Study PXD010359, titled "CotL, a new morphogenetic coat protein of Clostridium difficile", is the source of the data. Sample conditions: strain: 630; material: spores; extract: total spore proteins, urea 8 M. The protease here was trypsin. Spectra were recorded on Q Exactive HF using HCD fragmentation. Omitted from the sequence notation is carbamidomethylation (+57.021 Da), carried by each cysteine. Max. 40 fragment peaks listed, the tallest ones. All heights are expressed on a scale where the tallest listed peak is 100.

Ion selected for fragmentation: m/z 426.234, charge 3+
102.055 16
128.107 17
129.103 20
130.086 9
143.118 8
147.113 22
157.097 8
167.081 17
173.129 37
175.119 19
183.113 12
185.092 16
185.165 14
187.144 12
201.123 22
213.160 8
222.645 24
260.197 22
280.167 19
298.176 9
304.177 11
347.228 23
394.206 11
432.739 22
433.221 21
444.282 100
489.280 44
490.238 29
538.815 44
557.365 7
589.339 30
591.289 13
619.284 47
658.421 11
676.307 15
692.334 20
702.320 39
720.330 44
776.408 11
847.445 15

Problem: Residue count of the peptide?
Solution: Residues: 11.

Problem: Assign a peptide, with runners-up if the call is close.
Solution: RFEGETLPSLK
Match confidence: 99%

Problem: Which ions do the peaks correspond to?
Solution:
102.055 immonium E
129.103 y(1)-H2O
130.086 y(1)-NH3
147.113 y(1)
157.097 internal-PS-CO
167.081 internal-PS-H2O
173.129 internal-SL-CO
183.113 internal-SL-H2O
185.092 internal-PS
201.123 internal-SL
222.645 y(4)++
260.197 y(2)
280.167 internal-LPS-H2O
298.176 internal-LPS
304.177 b(2)
347.228 y(3)
433.221 b(3)
444.282 y(4)
490.238 b(4)
557.365 y(5)
591.289 a(5)
619.284 b(5)
658.421 y(6)
692.334 a(6)
702.320 b(6)-H2O
720.330 b(6)

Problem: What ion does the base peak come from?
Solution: The ion observed at m/z 444.282 is y(4). It represents the last 4 residues (PSLK), charge 1+.

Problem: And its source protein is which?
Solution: Aminotransferase (CD630_36640, Q181R8), residues 211 to 221.

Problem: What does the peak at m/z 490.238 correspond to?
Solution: At m/z 490.238 the ion is b(4), which denotes the first 4 residues (RFEG), charge 1+.

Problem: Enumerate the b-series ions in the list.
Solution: b2, b3, b4, b5 and b6.